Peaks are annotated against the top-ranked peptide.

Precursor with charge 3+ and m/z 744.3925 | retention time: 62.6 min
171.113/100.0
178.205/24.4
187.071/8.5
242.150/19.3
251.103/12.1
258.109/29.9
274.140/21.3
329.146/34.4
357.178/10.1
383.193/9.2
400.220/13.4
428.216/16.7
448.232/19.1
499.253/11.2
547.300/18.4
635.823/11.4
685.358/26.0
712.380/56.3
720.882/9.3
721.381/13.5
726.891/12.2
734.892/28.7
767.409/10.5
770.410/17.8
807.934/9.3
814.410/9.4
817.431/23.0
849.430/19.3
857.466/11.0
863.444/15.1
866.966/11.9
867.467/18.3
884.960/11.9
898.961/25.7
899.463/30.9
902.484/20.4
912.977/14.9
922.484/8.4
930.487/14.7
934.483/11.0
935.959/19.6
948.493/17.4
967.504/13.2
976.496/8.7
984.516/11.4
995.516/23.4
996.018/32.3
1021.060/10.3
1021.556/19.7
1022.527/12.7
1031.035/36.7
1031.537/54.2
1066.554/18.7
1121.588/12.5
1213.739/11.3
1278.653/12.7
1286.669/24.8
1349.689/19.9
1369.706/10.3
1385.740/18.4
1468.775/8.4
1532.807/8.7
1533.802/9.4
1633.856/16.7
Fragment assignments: 171.113 b2+, 712.380 y6+, 1031.537 y19++ isotope, 1031.035 y19++, 329.146 AAGE internal, 996.018 y18++ isotope, 258.109 AGE internal, 1286.669 y11+, 995.516 y18++, 817.431 y14++, 902.484 y16++, 242.150 b3+, 448.232 PHNV internal, 1066.554 y20++, 1385.740 y12+, 547.300 PHNVV internal, 867.467 y15++ isotope, 428.216 b5+, 1633.856 y14+, 930.487 y8+, 400.220 a5+, 1022.527 y19-NH3++, 866.966 y15++, 499.253 b6+, 934.483 b18++, 357.178 GEAV internal, 1533.802 y13+ isotope, 1532.807 y13+
ID: VAAGEAVTFVNNKAFPHNVVF
How sure: 99%
Molecular formula: C104H155N27O28 | Calculated mass: 2230.1535 Da | Precursor mass error: +1.0 ppm | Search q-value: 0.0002 | Protein match: Plastocyanin (LOC112295042, A9RDX6) | Residues: 90-110

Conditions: Source organism: Physcomitrium patens. Sample conditions: material: gametophore; extract: endogenous peptides. The peptides went into the measurement without being digested by a protease. The mass spectrometer used was Q Exactive HF, with HCD as the fragmentation method.